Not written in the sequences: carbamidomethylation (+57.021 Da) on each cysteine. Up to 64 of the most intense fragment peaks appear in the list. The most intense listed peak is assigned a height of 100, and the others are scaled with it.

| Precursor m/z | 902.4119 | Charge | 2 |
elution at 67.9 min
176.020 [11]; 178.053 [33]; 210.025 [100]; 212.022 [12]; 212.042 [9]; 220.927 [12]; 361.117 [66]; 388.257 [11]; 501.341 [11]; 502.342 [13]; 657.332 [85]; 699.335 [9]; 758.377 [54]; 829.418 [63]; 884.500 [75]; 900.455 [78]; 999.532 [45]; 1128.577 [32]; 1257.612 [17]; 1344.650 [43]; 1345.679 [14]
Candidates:
- MNDVSEEVAATPGQEAR | almost certain
Explained intensity: 61%; Bond coverage: 9 of 16; From protein: DUF4870 domain-containing protein (PA5333, Q9HTM4); Location: 1-17; Order not shown by the fragments: M1-D3, P12-R17
Labelled peaks: b3 = 361.117, y6 = 657.332, y7 = 758.377, y8 = 829.418, y9 = 900.455, y10 = 999.532, y11 = 1128.577, y12 = 1257.612, y13 = 1344.650

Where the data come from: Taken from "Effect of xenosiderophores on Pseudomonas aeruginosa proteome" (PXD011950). Species: Pseudomonas aeruginosa PAO1. Proteins were proteolysed with trypsin. Recorded on Q Exactive.